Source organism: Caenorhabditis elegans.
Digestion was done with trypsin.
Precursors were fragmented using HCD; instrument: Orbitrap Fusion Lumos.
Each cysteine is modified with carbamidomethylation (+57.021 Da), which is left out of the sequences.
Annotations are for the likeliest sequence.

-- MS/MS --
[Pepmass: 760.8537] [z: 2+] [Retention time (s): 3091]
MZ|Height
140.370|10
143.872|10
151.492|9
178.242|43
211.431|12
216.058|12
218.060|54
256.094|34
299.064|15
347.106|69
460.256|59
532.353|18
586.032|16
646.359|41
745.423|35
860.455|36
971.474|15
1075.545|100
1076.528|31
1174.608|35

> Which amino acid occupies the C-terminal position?
K (lysine).

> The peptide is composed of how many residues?
The peptide is 14 residues long.

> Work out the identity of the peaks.
460.256: y4 | 646.359: y6 | 745.423: y7 | 860.455: y8 | 1075.545: y10 | 1174.608: y11 | 218.060: b2 | 347.106: b3 | 971.474: y9-NH3

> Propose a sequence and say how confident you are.
GCEVSQDVSVGQQK
Est. probability: 99%
Competing matches: nothing close